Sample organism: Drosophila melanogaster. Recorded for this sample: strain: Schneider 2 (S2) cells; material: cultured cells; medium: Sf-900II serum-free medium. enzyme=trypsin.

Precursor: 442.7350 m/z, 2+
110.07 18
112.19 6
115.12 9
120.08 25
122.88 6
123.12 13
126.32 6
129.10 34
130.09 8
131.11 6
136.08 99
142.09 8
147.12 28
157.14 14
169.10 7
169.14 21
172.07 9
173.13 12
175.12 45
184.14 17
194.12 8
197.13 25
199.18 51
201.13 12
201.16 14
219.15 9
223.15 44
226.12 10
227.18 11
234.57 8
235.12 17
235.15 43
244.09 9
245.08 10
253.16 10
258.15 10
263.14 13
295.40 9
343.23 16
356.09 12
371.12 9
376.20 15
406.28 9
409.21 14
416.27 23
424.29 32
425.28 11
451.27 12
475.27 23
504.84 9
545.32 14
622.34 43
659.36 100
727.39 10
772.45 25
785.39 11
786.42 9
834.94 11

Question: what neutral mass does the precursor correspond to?
883.455 Da = 2 × (m/z − 1.00728).

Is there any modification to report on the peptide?
Nope.

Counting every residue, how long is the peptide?
Residue count: 7.

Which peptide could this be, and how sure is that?
VYFVSNR
How sure: fairly confident
Could also be: none found

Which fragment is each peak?
175.12 [y1+], 376.20 [y3+], 475.27 [y4+], 622.34 [y5+], 785.39 [y6+], 263.14 [b2+], 235.15 [a2+], 120.08 [imm. F], 136.08 [imm. Y]

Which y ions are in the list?
y1, y3, y4, y5 and y6.

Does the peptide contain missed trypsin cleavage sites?
No missed cleavages.

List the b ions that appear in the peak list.
b2.